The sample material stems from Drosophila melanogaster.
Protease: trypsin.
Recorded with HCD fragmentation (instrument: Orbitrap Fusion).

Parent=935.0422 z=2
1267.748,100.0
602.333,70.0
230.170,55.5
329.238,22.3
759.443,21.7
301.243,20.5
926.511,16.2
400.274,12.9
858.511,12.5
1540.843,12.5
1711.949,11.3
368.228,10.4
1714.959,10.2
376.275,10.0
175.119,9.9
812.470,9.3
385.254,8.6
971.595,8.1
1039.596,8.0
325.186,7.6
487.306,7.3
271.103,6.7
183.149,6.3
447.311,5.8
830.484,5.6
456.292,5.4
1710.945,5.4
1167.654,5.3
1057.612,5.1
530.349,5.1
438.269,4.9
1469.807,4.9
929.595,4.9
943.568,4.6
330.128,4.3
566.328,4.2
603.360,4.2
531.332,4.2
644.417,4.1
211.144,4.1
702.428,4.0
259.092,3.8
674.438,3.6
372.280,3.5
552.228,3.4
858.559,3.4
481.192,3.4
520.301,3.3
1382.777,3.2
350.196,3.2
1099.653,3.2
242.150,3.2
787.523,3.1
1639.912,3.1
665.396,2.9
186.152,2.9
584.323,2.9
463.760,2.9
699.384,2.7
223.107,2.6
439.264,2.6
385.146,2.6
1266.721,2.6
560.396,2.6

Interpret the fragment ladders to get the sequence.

Precursor: m/z 935.0422; charge: 2+; neutral mass: 1868.070 Da.

y-ion ladder, read starting at the C-terminus, from H2O plus a proton (19.018):
y1 175.119: +156.101 = R
y3 385.254: +210.135 = a gap that fits L/I + P (order open)
y4 456.292: +71.038 = A
y5 603.360: +147.068 = F
y6 702.428: +99.068 = V
y7 830.484: +128.056 = Q
y8 943.568: +113.084 = L/I
y9 1057.612: +114.044 = N
y11 1267.748: +210.136 = a gap that fits L/I + P (order open)
y12 1382.777: +115.029 = D
y13 1469.807: +87.030 = S
y14 1540.843: +71.036 = A
Remainder from the last y ion to MH+: 328.23 = V with the terminal +229.16

Start at 1.007 (a proton) and follow the b series from the N-terminus:
b1 329.238: +328.231 = V with the terminal +229.16
b2 400.274: +71.036 = A
b3 487.306: +87.032 = S
b4 602.333: +115.027 = D
b5 699.384: +97.051 = P
b6 812.470: +113.086 = L/I
b7 926.511: +114.041 = N
b8 1039.596: +113.085 = L/I
b9 1167.654: +128.058 = Q
b10 1266.721: +99.067 = V

Sequence with mass gaps: [+229.1629]-VASDPLNLQVFA[210.135]R. Each L may be isoleucine.

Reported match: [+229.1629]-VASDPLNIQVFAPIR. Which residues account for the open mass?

PI accounts for the 210.135 gap (calc. 210.137).
Total: 1868.072 Da calculated, 1868.070 Da from the precursor.

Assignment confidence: very high, 99%
What each peak is:
- y1+, 175.119
- internal PL-CO, 183.149
- internal PL, 211.144
- whole tag, 230.170
- internal IQ, 242.150
- a1+, 301.243
- internal PLN, 325.186
- b1+, 329.238
- y3-NH3+, 368.228
- a2+, 372.280
- y3+, 385.254
- b2+, 400.274
- internal PLNI, 438.269
- y4-NH3+, 439.264
- y4+, 456.292
- b3+, 487.306
- internal PLNIQ, 566.328
- b4-H2O+, 584.323
- b4+, 602.333
- y5+, 603.360
- internal PLNIQV, 665.396
- b5+, 699.384
- y6+, 702.428
- b6+, 812.470
- y7+, 830.484
- b7+, 926.511
- y8+, 943.568
- b8+, 1039.596
- y9+, 1057.612
- b9+, 1167.654
- b10+, 1266.721
- y11+, 1267.748
- y12+, 1382.777
- y13+, 1469.807
- y14+, 1540.843